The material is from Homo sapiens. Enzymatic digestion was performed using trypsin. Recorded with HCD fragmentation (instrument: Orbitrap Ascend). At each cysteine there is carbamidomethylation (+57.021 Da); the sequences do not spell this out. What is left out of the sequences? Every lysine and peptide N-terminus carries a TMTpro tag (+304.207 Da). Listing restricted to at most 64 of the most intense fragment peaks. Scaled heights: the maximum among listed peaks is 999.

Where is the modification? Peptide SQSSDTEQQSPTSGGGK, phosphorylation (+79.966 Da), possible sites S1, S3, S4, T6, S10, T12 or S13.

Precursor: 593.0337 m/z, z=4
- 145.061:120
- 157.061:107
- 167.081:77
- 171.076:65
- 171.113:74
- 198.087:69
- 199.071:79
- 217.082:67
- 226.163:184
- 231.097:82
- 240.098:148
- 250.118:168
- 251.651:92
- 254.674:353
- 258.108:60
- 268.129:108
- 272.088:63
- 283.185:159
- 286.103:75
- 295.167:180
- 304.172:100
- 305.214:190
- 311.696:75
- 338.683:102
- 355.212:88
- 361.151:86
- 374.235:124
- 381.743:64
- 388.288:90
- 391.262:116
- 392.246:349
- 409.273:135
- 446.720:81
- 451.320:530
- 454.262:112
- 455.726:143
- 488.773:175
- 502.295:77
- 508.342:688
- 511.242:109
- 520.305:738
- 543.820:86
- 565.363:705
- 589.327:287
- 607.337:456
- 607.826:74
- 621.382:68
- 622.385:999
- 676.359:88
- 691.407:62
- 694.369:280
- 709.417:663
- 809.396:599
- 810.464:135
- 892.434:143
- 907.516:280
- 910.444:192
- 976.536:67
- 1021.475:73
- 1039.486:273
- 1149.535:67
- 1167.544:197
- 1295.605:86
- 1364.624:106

SQSSDTEQQS[Phospho]PTSGGGK, modified at S10. The fragment evidence, y(7)^2 at 454.262, y(6) at 810.464 and y(7) at 907.516, agrees with S10 but not with T12. Checked against y(5) at 709.417, y(6) at 810.464 and y(7) at 907.516: S10 fits, no fit for S13. Fits S10, not T6: b(6) at 910.444, b(7) at 1039.486 and b(8) at 1167.544.

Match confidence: 99%
Fragment assignments:
mz,ion
451.320,y(1)
226.163,y(1)^2
508.342,y(2)
254.674,y(2)^2
565.363,y(3)
283.185,y(3)^2
622.385,y(4)
311.696,y(4)^2
709.417,y(5)
355.212,y(5)^2
810.464,y(6)
907.516,y(7)
454.262,y(7)^2
392.246,b(1)
520.305,b(2)
607.337,b(3)
694.369,b(4)
809.396,b(5)
910.444,b(6)
1039.486,b(7)
1167.544,b(8)
1295.605,b(9)
691.407,y(5)-18
976.536,y(8)-98
488.773,y(8)-98^2
502.295,b(2)-18
589.327,b(3)-18
676.359,b(4)-18
892.434,b(6)-18
1021.475,b(7)-18
1149.535,b(8)-18
1364.624,b(10)-98
145.061,int SG
199.071,int DT-18
217.082,int DT
231.097,int TE
240.098,int EQ-18
258.108,int EQ
305.214,tag ion